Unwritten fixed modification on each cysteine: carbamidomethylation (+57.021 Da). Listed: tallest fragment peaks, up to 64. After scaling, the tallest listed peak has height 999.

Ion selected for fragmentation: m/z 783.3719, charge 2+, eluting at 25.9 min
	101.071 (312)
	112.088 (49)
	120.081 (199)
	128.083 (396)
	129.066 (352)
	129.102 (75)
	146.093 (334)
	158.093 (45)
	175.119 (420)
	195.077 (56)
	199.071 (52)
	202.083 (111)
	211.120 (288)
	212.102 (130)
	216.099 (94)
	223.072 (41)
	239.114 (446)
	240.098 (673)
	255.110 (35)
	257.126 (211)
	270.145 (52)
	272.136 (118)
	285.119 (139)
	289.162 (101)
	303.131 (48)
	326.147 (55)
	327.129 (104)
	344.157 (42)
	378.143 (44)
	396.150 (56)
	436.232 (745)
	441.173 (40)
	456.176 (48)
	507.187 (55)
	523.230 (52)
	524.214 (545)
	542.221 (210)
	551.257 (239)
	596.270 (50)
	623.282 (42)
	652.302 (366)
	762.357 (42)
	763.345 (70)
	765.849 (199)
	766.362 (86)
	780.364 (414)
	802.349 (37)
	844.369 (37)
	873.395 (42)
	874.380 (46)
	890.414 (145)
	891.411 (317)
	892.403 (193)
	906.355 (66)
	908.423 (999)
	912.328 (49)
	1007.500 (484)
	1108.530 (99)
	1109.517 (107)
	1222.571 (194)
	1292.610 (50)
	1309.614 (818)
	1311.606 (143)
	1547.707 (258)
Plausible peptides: {"QQSNTVQQTDFNR": "99%"}
Monoisotopic mass: 1564.7230 Da
Share of listed intensity explained: 65%
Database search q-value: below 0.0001
Source protein: VWFA domain-containing protein (HMPREF9195_01818, A0AA87NQQ6)
Neutral mass: 1564.729 Da
Stretches of unproven order: none
Annotated peaks: {"a1": 101.071, "immonium R-NH3": 112.088, "immonium F": 120.081, "y1-NH3": 158.093, "y1": 175.119, "SN internal": 202.083, "QS internal": 216.099, "b2-H2O": 239.114, "b2-NH3": 240.098, "b2": 257.126, "y2-NH3": 272.136, "SNT-H2O internal": 285.119, "y2": 289.162, "SNT internal": 303.131, "b3-H2O": 326.147, "b3-NH3": 327.129, "b3": 344.157, "y3": 436.232, "b4-NH3": 441.173, "b5-NH3": 542.221, "y4": 551.257, "y5": 652.302, "y6-H2O": 762.357, "y6-NH3": 763.345, "y6": 780.364, "y7-H2O": 890.414, "y7": 908.423, "y8": 1007.500, "y9": 1108.530, "y10": 1222.571, "y11": 1309.614}

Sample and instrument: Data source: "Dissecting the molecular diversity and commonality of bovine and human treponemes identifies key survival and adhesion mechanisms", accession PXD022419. The sample: material: cell pellet. Protease for the digest: trypsin. Source instrument: Q Exactive.